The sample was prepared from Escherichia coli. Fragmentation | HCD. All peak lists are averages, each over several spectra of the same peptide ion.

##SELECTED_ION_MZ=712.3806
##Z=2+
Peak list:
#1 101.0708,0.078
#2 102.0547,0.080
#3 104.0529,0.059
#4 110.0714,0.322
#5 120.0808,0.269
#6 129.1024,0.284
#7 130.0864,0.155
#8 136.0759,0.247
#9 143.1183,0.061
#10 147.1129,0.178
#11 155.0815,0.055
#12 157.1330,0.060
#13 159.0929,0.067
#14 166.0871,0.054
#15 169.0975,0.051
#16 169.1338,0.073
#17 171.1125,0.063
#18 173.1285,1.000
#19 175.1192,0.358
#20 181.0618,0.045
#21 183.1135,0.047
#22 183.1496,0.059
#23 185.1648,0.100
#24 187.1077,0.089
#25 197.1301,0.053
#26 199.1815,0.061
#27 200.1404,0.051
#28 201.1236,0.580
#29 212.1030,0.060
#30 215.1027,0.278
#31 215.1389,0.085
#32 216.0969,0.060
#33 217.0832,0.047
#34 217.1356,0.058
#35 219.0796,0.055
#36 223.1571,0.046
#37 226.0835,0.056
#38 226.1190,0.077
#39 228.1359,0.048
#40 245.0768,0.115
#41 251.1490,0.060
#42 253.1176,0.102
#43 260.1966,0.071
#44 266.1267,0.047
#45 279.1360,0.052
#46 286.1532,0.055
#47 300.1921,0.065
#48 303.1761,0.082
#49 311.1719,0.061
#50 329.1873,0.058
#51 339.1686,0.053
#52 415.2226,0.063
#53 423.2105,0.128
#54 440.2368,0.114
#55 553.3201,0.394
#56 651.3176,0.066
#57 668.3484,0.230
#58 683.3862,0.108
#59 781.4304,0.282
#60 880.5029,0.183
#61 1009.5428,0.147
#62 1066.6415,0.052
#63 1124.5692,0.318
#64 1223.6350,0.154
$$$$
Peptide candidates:
- SLVDEVLDIHQR (confidence 99%)
Molecular formula: C61H102N18O21 | Share of listed intensity explained: 64% | From protein: Cysteine synthase B (cysM, P16703) | Order not shown by the fragments: S1-L2
Ions assigned: y1 = 175.1192, y2 = 303.1761, y3 = 440.2368, y4 = 553.3201, y5 = 668.3484, y6 = 781.4304, y7 = 880.5029, y8 = 1009.5428, y9 = 1124.5692, y10 = 1223.6350, b2 = 201.1236, b3 = 300.1921, b4 = 415.2226, y2-NH3 = 286.1532, y3-NH3 = 423.2105, y5-NH3 = 651.3176, b2-H2O = 183.1135, a2 = 173.1285, int. VD-CO = 187.1077, int. VD = 215.1027, int. DE-CO = 217.0832, int. IH-CO = 223.1571, int. DE = 245.0768, int. IH = 251.1490, int. HQ = 266.1267, immonium Q = 101.0708, immonium E = 102.0547, immonium H = 110.0714